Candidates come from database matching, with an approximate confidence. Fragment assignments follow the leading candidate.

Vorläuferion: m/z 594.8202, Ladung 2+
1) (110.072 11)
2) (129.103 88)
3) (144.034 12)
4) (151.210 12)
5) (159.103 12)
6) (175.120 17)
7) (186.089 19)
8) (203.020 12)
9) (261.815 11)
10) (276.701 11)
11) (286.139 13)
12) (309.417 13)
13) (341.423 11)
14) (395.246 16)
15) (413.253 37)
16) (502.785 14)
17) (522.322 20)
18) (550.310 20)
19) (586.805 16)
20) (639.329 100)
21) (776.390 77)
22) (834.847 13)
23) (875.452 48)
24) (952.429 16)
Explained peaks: 639.33 y5, 776.39 y6, 875.45 y7, 413.25 b4, 550.31 b5, 186.09 b2, 175.12 y1, 395.25 b4-H2O, 110.07 immonium H
Ranked matches: {"GQKVHPYGFR": "high, 99%"}
Mods: none
Theoretical neutral mass: 1187.6200 Da
Error: +4.9 ppm
Explained intensity: 56%
Cleavages seen: 5 of 9
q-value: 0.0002
From protein: Small ribosomal subunit protein uS3 (rpsC, A0A4P6HMI5)
Neutral mass: 1187.626 Da

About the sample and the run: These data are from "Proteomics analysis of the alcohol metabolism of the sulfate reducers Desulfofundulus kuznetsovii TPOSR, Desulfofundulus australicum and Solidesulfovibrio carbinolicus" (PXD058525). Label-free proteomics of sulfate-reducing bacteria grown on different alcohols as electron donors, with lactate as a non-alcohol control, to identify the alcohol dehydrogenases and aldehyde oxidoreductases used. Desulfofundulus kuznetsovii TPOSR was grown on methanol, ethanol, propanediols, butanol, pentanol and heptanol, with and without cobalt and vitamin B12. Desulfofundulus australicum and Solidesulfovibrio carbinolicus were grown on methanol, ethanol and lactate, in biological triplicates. The sample: material: cells; genotype: wild type; treatment: electron donor: ethanol; dose: 20 mM; medium: sulfate basal medium with cobalt and vitamin B12; time: mid-exponential phase. Protease: trypsin. Data were collected with HCD fragmentation on Orbitrap Exploris 480.